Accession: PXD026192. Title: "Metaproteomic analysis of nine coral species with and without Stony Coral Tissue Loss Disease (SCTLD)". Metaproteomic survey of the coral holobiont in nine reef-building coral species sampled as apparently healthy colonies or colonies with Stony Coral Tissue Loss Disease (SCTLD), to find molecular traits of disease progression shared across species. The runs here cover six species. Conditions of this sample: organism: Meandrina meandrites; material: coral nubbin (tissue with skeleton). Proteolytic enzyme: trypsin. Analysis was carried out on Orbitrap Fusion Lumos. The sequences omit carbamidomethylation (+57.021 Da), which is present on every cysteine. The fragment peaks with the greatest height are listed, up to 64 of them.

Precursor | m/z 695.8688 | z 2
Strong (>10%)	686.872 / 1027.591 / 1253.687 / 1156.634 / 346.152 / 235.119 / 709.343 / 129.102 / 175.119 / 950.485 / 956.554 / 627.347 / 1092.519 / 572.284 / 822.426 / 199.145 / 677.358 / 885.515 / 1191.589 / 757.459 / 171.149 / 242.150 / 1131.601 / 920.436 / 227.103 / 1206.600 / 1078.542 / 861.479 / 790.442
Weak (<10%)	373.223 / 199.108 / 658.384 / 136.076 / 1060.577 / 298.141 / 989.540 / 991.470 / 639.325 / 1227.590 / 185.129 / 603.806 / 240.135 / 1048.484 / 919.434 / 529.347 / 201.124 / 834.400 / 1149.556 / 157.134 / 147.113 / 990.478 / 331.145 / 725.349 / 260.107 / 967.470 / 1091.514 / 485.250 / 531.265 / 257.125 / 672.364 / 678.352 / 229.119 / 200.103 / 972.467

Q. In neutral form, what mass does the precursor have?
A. The m/z less the proton mass (1.00728), all multiplied by 2, is 1389.723 Da.

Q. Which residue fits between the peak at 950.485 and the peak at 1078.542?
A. A gap of 128.057 fits glutamine (Q), residue mass 128.059.

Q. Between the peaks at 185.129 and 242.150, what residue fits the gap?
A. It works out to 57.021, which fits glycine (G) (residue mass 57.021).

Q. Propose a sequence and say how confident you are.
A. LAGAQQIHSFYR
How sure: confident, 99%

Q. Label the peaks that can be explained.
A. 136.076 immonium Y, 157.134 a2, 175.119 y1, 185.129 b2, 200.103 internal AGA, 242.150 b3, 257.125 internal GAQ, 485.250 y3, 531.265 y8-NH3++, 572.284 y4, 603.806 y10++, 639.325 y11++, 709.343 y5, 822.426 y6, 950.485 y7, 1078.542 y8, 1206.600 y10
Likely interfering peptide: HPEAAQVEQIIR, 2+, precursor 695.88. Ions: 235.119 b2, 529.347 y4, 658.384 y5, 757.459 y6, 885.515 y7, 956.554 y8, 1027.591 y9, 1156.634 y10, 1253.687 y11